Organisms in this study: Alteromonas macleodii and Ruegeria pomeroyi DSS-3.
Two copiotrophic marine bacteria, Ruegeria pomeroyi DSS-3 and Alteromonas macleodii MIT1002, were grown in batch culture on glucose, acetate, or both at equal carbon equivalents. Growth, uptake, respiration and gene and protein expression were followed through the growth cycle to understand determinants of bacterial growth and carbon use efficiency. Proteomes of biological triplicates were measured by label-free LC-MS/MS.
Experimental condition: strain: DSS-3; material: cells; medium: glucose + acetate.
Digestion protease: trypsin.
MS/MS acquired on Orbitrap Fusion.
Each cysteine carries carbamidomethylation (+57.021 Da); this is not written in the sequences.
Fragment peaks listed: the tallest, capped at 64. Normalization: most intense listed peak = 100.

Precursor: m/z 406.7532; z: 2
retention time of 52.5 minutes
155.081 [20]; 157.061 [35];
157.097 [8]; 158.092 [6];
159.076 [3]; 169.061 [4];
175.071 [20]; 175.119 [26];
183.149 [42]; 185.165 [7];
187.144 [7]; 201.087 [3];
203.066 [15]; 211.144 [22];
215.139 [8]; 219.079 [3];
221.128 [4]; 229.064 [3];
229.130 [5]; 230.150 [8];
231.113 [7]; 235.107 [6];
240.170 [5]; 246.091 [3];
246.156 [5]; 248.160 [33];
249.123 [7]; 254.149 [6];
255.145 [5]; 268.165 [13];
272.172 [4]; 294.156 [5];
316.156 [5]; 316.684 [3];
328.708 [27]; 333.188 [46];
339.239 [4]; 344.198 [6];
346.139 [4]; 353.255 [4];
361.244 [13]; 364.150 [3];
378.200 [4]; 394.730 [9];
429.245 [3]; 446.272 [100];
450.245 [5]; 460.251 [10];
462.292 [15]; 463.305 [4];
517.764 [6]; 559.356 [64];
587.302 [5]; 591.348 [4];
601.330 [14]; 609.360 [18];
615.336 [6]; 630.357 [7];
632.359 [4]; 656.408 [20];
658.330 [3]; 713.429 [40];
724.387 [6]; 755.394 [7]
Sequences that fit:
* VGPLISAR (0.99)
Modified residues: none
Molecular formula: C36H65N11O10
Theoretical neutral mass: 811.4916 Da
Error: +0.3 ppm
Bonds covered: 7 of 7
Protein: Aldehyde dehydrogenase family protein (SPO0097, Q5LWQ0)
Position in protein: 326-333
Protein's organism: Ruegeria pomeroyi
Order taken from the database: none
Annotation:
175.12: y1
246.16: y2
333.19: y3
446.27: y4
559.36: y5
656.41: y6
328.71: y6^2
713.43: y7
157.10: b2
254.15: b3
158.09: y1-NH3
229.13: y2-NH3
429.25: y4-NH3
155.08: internal GP
159.08: internal SA
183.15: internal PL-CO
211.14: internal PL
268.17: internal GPL